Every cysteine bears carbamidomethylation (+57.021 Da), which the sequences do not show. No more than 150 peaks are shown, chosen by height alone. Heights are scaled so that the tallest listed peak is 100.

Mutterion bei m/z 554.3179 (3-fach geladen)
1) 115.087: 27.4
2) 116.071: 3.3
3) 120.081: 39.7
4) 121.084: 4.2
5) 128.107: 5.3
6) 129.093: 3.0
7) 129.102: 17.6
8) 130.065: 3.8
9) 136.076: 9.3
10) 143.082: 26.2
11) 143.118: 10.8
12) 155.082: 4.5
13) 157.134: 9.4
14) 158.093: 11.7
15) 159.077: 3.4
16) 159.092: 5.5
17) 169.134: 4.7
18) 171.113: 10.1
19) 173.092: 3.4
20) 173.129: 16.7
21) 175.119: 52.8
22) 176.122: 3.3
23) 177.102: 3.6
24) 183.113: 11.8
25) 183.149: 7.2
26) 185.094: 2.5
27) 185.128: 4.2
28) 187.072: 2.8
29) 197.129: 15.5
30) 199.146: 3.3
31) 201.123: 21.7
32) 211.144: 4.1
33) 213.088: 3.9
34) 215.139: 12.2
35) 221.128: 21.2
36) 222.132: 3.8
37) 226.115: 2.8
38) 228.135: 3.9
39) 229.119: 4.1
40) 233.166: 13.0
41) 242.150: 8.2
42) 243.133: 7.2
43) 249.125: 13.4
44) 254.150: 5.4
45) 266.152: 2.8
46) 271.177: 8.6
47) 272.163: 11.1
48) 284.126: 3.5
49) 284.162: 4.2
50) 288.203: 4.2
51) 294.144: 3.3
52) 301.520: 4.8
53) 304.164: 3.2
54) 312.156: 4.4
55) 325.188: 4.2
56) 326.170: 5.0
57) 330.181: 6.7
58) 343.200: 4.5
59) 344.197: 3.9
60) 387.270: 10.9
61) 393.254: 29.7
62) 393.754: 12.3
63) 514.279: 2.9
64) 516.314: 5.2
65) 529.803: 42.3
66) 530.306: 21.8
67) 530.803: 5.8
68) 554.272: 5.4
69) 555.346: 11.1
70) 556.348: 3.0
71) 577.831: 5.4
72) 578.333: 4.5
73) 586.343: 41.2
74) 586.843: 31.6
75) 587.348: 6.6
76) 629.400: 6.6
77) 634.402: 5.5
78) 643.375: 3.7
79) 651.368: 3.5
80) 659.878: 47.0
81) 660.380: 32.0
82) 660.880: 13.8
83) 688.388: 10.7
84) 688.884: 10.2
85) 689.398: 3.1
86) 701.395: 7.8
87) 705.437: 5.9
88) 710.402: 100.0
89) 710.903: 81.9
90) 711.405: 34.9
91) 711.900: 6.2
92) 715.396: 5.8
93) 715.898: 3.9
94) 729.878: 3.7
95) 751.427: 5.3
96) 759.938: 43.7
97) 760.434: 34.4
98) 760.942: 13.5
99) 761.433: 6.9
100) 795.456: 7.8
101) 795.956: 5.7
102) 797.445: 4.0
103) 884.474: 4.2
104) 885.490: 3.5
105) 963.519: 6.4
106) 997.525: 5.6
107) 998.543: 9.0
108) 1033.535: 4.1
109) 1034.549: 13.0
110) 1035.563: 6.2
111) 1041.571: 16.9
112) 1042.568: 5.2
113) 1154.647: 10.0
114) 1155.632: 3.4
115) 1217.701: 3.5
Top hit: AAVTFLGTDRIEVLR [confident, 99%]
PTMs: none
Formula: C74H125N21O22
Monoisotopic mass: 1659.9308 Da
Precursor mass error: +0.6 ppm
Bonds covered: 12 of 14
Species: Streptomyces peucetius
Measured neutral mass: 1659.932 Da
Residues the ladder does not order: G7-D9
Ion assignments: 115.09 [a2] | 120.08 [immonium F] | 121.08 [immonium F M+1] | 143.08 [b2] | 143.12 [internal AV-CO] | 158.09 [y1-NH3] | 159.08 [internal GT] | 171.11 [internal AV] | 173.13 [internal VT-CO] | 175.12 [y1] | 176.12 [y1 M+1] | 183.11 [internal VT-H2O] | 201.12 [internal VT] | 215.14 [internal IE-CO] | 221.13 [internal TF-CO] | 222.13 [internal TF-CO M+1] | 229.12 [internal EV] | 242.15 [b3] | 243.13 [internal IE] | 249.13 [internal TF] | 254.15 [internal AVT-H2O] | 271.18 [y2-NH3] | 272.16 [internal AVT] | 288.20 [y2] | 325.19 [b4-H2O] | 343.20 [b4] | 387.27 [y3] | 393.25 [y6 2+] | 393.75 [y6 2+ M+1] | 516.31 [y4] | 529.80 [y9 2+] | 530.31 [y9 2+ M+1] | 530.80 [y9 2+ M+2] | 577.83 [y10-NH3 2+] | 578.33 [y10-NH3 2+ M+1] | 586.34 [y10 2+] | 586.84 [y10 2+ M+1] | 587.35 [y10 2+ M+2] | 629.40 [y5] | 651.37 [y11-NH3 2+] | 659.88 [y11 2+] | 660.38 [y11 2+ M+1] | 660.88 [y11 2+ M+2] | 701.40 [y12-H2O 2+] | 710.40 [y12 2+] | 710.90 [y12 2+ M+1] | 711.41 [y12 2+ M+2] | 711.90 [y12 2+ M+3] | 751.43 [y13-NH3 2+] | 759.94 [y13 2+] | 760.43 [y13 2+ M+1] | 760.94 [y13 2+ M+2] | 795.46 [y14 2+] | 795.96 [y14 2+ M+1] | 1041.57 [y9-NH3] | 1042.57 [y9-NH3 M+1] | 1154.65 [y10-NH3]

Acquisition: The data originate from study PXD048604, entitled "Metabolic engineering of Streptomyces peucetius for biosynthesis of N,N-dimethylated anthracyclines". Sample organism: Streptomyces peucetius subsp. caesius. Enzyme used for proteolysis: trypsin. Tandem mass spectra were obtained on Q Exactive HF by means of HCD fragmentation.